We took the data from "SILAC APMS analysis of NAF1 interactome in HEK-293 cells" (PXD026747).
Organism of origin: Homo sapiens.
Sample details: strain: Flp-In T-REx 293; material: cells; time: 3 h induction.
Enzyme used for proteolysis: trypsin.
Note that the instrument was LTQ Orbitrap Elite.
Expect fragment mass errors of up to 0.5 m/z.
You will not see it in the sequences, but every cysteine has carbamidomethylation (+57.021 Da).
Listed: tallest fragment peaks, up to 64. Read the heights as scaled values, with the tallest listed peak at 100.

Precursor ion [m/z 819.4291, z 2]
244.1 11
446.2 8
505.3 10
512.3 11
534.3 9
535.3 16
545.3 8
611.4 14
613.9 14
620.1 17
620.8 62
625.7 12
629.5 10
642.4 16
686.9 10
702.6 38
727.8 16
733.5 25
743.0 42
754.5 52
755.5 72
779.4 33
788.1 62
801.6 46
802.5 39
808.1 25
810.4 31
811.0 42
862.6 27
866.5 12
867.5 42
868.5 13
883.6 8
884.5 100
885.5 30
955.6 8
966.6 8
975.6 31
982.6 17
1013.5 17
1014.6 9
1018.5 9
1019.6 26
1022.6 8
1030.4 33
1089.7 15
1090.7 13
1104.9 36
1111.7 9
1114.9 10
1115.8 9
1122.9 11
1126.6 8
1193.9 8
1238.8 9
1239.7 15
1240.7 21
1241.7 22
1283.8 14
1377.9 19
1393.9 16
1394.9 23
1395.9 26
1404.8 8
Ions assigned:
  884.5 y8
  754.5 b7
  810.4 precursor-H2O++
  885.5 y8 isotope
  1241.7 y11
  1013.5 y9
  727.8 y13++
  611.4 y5-H2O
  625.7 b6
  866.5 y8-H2O
  512.3 b5
  629.5 y5
  1014.6 y9 isotope
  1126.6 y10
Top hit: AILVDLEPGTM[+15.9949]DSVR[+6.0201]
Chance of being right: 0.75
Measured neutral mass: 1636.844 Da